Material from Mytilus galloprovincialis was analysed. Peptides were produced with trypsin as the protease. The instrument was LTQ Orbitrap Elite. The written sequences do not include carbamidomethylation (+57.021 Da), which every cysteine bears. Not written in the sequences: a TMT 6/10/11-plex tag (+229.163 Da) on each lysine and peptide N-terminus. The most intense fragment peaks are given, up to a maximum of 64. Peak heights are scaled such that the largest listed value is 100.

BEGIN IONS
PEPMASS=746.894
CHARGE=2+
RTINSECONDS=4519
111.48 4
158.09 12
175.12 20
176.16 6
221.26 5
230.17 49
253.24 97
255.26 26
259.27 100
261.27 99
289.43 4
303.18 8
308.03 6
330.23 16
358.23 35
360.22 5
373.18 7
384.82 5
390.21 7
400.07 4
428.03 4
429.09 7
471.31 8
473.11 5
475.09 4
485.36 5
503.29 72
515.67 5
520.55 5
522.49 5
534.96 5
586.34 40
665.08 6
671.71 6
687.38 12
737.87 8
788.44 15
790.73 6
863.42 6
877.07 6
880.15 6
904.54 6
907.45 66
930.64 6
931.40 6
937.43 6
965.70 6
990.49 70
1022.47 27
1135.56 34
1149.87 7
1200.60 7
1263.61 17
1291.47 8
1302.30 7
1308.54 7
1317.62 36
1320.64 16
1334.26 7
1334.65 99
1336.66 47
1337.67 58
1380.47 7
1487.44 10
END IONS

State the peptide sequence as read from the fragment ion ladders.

Given a precursor m/z of 746.894 and a charge of 2+, the neutral mass equals 1491.773 Da.

Stepping through the y ions from the C-terminus, beginning from water plus a proton (19.018):
y1 175.12: +156.10 = R
y? 303.18: +128.06 = possibly Q, or A + G (order not shown)
y? 390.21: +87.03 = S
y? 503.29: +113.08 = L/I
y? 907.45: +404.16 = an unread stretch
y? 1022.47: +115.02 = D
y? 1135.56: +113.09 = L/I
Gap from the last y ion to MH+: 357.22 = Q with the terminal +229.16

b ladder (N-terminus first), start = proton (1.007):
b1 358.23: +357.22 = Q with the terminal +229.16
b2 471.31: +113.08 = L/I
b3 586.34: +115.03 = D
b4 687.38: +101.04 = T
b5 788.44: +101.06 = T
b7 990.49: +202.05 = possibly D + S (order not shown)

Sequence with mass gaps: QLDTT{202.05}LS{128.06}R. Leu and Ile weigh the same, so both are written L.

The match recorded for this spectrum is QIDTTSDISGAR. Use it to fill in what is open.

202.05 Da is SD, whose residues add up to 202.059.
128.06 Da is GA, whose residues add up to 128.059.
Peptide mass: 1491.773 Da (calculated).

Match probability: 0.99
Peak labels: 158.09 y1-NH3 | 175.12 y1 | 230.17 intact tag | 303.18 y3 | 330.23 a1 | 358.23 b1 | 373.18 y4-NH3 | 390.21 y4 | 471.31 b2 | 503.29 y5 | 586.34 b3 | 687.38 b4 | 788.44 b5 | 907.45 y9 | 990.49 b7 | 1022.47 y10 | 1135.56 y11